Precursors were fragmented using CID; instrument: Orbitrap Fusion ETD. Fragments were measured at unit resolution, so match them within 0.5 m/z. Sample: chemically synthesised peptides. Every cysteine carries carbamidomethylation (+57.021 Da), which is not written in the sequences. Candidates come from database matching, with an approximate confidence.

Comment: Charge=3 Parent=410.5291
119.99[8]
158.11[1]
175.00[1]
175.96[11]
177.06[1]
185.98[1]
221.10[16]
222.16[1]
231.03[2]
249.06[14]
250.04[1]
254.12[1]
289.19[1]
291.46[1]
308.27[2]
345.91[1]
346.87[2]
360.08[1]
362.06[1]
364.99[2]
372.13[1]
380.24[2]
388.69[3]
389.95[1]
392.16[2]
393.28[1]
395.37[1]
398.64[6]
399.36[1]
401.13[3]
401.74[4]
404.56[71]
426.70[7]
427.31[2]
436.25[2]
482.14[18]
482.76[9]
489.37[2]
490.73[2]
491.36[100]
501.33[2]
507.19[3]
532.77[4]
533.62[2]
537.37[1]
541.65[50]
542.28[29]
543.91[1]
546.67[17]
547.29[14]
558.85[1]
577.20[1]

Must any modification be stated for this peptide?
No.

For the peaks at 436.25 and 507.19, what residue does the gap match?
The interval measures 70.94 and matches alanine (A), residue mass 71.04.

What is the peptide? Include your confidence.
FTECGKAFNR [firm, 99%]

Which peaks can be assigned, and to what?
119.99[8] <imm(F)>
158.11[1] <?>
175.00[1] <?>
175.96[11] <?>
177.06[1] <?>
185.98[1] <?>
221.10[16] <a2>
222.16[1] <?>
231.03[2] <b2-H2O>
249.06[14] <b2>
250.04[1] <?>
254.12[1] <?>
289.19[1] <?>
291.46[1] <?>
308.27[2] <?>
345.91[1] <?>
346.87[2] <y6++>
360.08[1] <?>
362.06[1] <?>
364.99[2] <?>
372.13[1] <?>
380.24[2] <?>
388.69[3] <b7-H2O++>
389.95[1] <?>
392.16[2] <?>
393.28[1] <?>
395.37[1] <?>
398.64[6] <?>
399.36[1] <?>
401.13[3] <?>
401.74[4] <?>
404.56[71] <parent-H2O+++>
426.70[7] <y7++>
427.31[2] <?>
436.25[2] <y3>
482.14[18] <y8-H2O++>
482.76[9] <?>
489.37[2] <?>
490.73[2] <?>
491.36[100] <y8++>
501.33[2] <?>
507.19[3] <y4>
532.77[4] <y9-H2O++>
533.62[2] <?>
537.37[1] <?>
541.65[50] <y9++>
542.28[29] <?>
543.91[1] <?>
546.67[17] <?>
547.29[14] <?>
558.85[1] <?>
577.20[1] <?>

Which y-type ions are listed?
y3, y4, y6, y7, y8 and y9.